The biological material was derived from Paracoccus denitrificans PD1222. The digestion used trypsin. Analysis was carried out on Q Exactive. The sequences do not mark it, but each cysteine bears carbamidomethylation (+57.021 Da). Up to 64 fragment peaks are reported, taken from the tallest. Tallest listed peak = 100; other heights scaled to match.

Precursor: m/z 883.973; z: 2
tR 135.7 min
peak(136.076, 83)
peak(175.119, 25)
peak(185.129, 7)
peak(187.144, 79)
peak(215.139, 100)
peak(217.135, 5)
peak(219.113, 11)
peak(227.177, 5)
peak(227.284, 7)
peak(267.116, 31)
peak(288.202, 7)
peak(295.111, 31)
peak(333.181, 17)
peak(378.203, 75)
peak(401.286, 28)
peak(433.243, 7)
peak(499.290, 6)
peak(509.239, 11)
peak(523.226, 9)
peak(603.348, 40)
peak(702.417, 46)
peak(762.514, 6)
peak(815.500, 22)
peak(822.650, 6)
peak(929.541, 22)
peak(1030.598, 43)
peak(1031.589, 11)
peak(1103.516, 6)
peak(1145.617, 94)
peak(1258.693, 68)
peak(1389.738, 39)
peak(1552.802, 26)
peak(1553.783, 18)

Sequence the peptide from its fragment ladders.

Given a precursor m/z of 883.973 and a charge of 2+, the neutral mass equals 1765.931 Da.

y series, C-terminal residue first, counted from water plus a proton (19.018):
y1 175.119: +156.101 = R
y2 288.202: +113.083 = L/I
y3 401.286: +113.084 = L/I
y5 603.348: +202.062 = possibly A + M, or D + S
y6 702.417: +99.069 = V
y7 815.500: +113.083 = L/I
y8 929.541: +114.041 = N
y9 1030.598: +101.057 = T
y10 1145.617: +115.019 = D
y11 1258.693: +113.076 = L/I
y12 1389.738: +131.045 = M
y13 1552.802: +163.064 = Y
From the end of the y ladder to the whole peptide (MH+): 214.14 = possibly L/I + T

b-ion series, N-terminus onward, starting at 1.007 (a proton):
b2 215.139: +214.132 = possibly L/I + T
b3 378.203: +163.064 = Y
b4 509.239: +131.036 = M

These steps get as far as [214.132 Da]YMLDTNLV[202.062 Da]LLR, leaving the gaps open. Each L may be isoleucine.

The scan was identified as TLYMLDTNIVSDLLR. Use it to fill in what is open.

214.132: TL, 214.132 by calculation
202.062: SD, 202.059 by calculation
Peptide mass: 1765.928 Da (calculated).

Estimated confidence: 99%
Annotated peaks:
215.139	b2
1145.617	y10
136.076	imm(Y)
187.144	a2
378.203	b3
1258.693	y11
702.417	y6
1030.598	y9
603.348	y5
1389.738	y12
295.111	int YM
267.116	int YM-CO
401.286	y3
1552.802	y13
175.119	y1
929.541	y8
815.500	y7
509.239	b4
523.226	int YMLD
288.202	y2
499.290	y4-NH3
227.177	int LL